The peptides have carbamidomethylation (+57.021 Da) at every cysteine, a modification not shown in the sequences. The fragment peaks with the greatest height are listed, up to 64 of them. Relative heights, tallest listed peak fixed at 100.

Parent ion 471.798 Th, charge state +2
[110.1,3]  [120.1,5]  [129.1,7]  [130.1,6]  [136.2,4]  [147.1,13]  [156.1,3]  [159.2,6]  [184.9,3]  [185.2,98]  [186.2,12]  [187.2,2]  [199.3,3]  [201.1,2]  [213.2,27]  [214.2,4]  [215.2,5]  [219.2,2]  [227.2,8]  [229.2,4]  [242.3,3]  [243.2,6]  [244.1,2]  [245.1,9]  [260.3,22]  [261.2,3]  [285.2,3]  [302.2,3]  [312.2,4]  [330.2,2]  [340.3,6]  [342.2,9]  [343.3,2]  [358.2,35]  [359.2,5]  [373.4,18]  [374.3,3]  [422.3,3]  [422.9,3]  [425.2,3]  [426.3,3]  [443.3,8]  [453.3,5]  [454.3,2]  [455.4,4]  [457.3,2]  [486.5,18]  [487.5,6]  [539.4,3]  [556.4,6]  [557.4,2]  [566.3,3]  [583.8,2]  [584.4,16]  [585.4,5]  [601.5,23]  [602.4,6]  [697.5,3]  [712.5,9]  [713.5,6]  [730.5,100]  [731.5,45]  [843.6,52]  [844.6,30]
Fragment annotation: 147.1 y1; 260.3 y2; 373.4 y3; 486.5 y4; 601.5 y5; 730.5 y6; 843.6 y7; 422.3 y7^2+; 213.2 b2; 342.2 b3; 457.3 b4; 129.1 y1-H2O; 242.3 y2-H2O; 243.2 y2-NH3; 584.4 y5-NH3; 712.5 y6-H2O; 185.2 a2; 374.3 y3 M+1; 487.5 y4 M+1; 585.4 y5-NH3 M+1; 602.4 y5 M+1; 731.5 y6 M+1; 844.6 y7 M+1
Best match: VLEDILLK - almost certain, 99%
Formula: C44H79N9O13; Explained intensity: 73%; Backbone bonds with an ion: 7 of 7; Source protein: Carbamoyltransferase (Nmar_0127, A9A1Q6); Residues: 277-284; Organism: Nitrosopumilus maritimus; Precursor neutral mass: 941.581 Da

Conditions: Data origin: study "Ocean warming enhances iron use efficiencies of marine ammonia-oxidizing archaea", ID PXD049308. The sample was prepared from Nitrosopumilus maritimus SCM1. Sample details: strain: SCM1; material: whole cells; medium: trace metal clean medium with 1 mM ammonia. The peptides come from proteins digested with trypsin. Instrument | Orbitrap Fusion. Fragment masses are of low resolution, good to about 0.5 m/z.